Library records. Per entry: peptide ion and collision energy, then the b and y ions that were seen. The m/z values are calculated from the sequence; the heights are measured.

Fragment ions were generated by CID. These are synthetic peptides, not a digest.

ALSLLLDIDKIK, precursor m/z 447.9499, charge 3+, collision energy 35
147.113   1 y1 | 185.128   10 b2 | 194.650   1 y3++ | 252.163   1 y4++ | 260.197   1 y2 | 272.160   1 b3 | 308.705   1 y5++ | 366.219   1 y6++ | 385.245   1 b4 | 388.292   1 y3 |
422.761   2 y7++ | 479.303   5 y8++ | 498.329   1 b5 | 503.319   1 y4 | 535.845   5 y9++ | 579.361   100 y10++ | 611.413   1 b6 | 616.403   1 y5 | 635.903   4 y11++ | 726.440   1 b7 |
731.430   1 y6 | 844.514   1 y7 | 954.551   1 b9 | 957.598   1 y8 | 1070.682   1 y9 | 1082.646   1 b10

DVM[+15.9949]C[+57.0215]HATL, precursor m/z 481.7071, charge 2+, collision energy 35
215.103   25 b2 | 221.126   1 y4++ | 233.150   13 y2 | 301.142   1 y5++ | 304.187   2 y3 | 330.117   1 b5++ | 362.138   15 b3 | 365.636   13 b6++ | 374.659   37 y6++ | 416.160   100 b7++ |
424.194   14 y7++ | 441.246   9 y4 | 522.169   2 b4 | 601.276   30 y5 | 659.228   5 b5 | 730.265   27 b6 | 748.312   86 y6 | 831.312   64 b7 | 847.380   1 y7

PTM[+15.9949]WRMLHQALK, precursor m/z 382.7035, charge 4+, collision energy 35
147.113   9 y1 | 166.121   1 y3++ | 199.108   3 b2 | 199.455   3 y5+++ | 230.150   7 y4++ | 237.150   1 y6+++ | 260.197   4 y2 | 298.679   3 y5++ | 331.234   14 y3 | 344.665   3 b5++ |
346.143   2 b3 | 355.221   7 y6++ | 357.174   36 b8+++ | 399.860   36 b9+++ | 410.186   4 b6++ | 420.742   3 y7++ | 423.539   35 b10+++ | 443.902   10 y10+++ | 459.293   24 y4 | 461.234   5 b11+++ |
477.585   100 y11+++ | 498.792   1 y8++ | 532.222   1 b4 | 535.257   38 b8++ | 591.832   7 y9++ | 596.352   3 y5 | 599.286   5 b9++ | 634.805   18 b10++ | 665.350   2 y10++ | 688.324   1 b5 |
691.347   1 b11++ | 709.436   1 y6 | 819.364   1 b6 | 840.476   1 y7 | 932.448   2 b7 | 1069.507   1 b8